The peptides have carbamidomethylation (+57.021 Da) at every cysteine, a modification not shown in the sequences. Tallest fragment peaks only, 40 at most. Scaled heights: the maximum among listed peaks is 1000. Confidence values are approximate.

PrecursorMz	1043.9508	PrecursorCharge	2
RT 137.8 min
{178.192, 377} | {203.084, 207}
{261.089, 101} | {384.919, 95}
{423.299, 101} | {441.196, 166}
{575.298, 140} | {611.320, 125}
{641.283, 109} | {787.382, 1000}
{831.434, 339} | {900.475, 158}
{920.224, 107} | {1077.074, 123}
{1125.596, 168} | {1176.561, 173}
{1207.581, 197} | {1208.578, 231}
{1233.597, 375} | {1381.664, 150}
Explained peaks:
575.298 y(5)+
787.382 y(7)+
900.475 y(8)+
1176.561 y(10)+
1233.597 y(11)+
203.084 b(2)+
261.089 int(ME)
441.196 int(PDID)
Peptide candidates: {"MAMEDEFGFEIPDIDAEK": "90%"}
Formula: C91H135N19O33S2
Mass error: -1.9 ppm
Share of listed intensity explained: 52%
Bond coverage: 6 of 17
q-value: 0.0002
Organism: Homo sapiens
Observed mass: 2085.887 Da
Order not shown by the fragments: M1-A2, M3-F7, F9-E10, P12-D13, I14-K18

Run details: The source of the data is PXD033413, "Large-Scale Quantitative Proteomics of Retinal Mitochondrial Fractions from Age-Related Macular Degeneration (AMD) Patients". This sample is of Homo sapiens origin. The sample: material: retinal pigment epithelium, organelle-enriched fraction; clinical group: no AMD (Minnesota Grading System stage 1). Cleavage enzyme: trypsin. The mass spectrometer used for acquisition was Orbitrap Fusion Lumos.